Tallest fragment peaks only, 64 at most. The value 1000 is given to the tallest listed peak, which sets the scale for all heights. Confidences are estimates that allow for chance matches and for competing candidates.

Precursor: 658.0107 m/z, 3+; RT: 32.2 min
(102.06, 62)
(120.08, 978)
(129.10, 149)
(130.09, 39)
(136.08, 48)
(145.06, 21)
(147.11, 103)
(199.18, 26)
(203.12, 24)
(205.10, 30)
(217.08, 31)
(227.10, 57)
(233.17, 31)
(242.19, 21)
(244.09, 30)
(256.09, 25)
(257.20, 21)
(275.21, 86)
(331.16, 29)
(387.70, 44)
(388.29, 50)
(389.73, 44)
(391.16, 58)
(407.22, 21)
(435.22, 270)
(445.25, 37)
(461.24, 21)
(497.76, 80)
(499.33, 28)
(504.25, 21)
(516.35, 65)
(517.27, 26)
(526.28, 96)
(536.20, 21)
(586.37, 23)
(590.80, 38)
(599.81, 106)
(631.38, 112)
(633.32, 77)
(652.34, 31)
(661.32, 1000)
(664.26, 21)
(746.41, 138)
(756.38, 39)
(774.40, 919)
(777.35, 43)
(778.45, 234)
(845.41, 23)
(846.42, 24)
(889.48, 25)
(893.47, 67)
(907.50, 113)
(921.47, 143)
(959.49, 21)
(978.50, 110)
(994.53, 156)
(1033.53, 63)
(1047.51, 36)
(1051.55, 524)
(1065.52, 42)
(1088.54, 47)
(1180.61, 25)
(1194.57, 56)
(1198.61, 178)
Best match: RFMPELFGSEFDQIKK
Confidence: 99%
Molecular formula: C91H138N22O25S
Calculated mass: 1970.9924 Da
Mass error: +9.0 ppm
Intensity explained: 94%
Bond coverage: 12 of 15
Protein match: HMGL-like domain protein (DVU_0398, Q72F17)
Protein positions: 444-459
Species: Nitratidesulfovibrio vulgaris
Neutral mass: 1971.010 Da
Stretches of unproven order: R1-M3, P4-E5
Ions assigned: imm(E) at 102.06 | imm(F) at 120.08 | y1-18 at 129.10 | y1-17 at 130.09 | internal GS at 145.06 | y1 at 147.11 | internal FG at 205.10 | internal SE at 217.08 | internal PE at 227.10 | internal IK at 242.19 | internal DQ at 244.09 | y2-18 at 257.20 | y2 at 275.21 | b5(2+) at 331.16 | b6(2+) at 387.70 | y3 at 388.29 | y6(2+) at 389.73 | internal FDQ at 391.16 | a3 at 407.22 | b3 at 435.22 | y7-18(2+) at 445.25 | b7(2+) at 461.24 | y8(2+) at 497.76 | y4-17 at 499.33 | internal FDQI at 504.25 | y4 at 516.35 | y9-18(2+) at 517.27 | y9(2+) at 526.28 | y10-18(2+) at 590.80 | y10(2+) at 599.81 | y5 at 631.38 | a5 at 633.32 | b5 at 661.32 | a6 at 746.41 | b6-18 at 756.38 | b6 at 774.40 | y6 at 778.45 | y7-18 at 889.48 | a7 at 893.47 | y7 at 907.50 | b7 at 921.47 | b8 at 978.50 | y8 at 994.53 | y9-18 at 1033.53 | b9-18 at 1047.51 | y9 at 1051.55 | b9 at 1065.52 | y10-18 at 1180.61 | b10 at 1194.57 | y10 at 1198.61

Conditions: Organisms in this study: Nitratidesulfovibrio vulgaris str. Hildenborough and Methanococcus maripaludis S2. Recorded for this sample: material: whole cells; medium: CCMA medium, anaerobic, 37 °C; time: stationary phase. The digestion used trypsin. Precursors were fragmented using HCD; instrument: Orbitrap Exploris 480.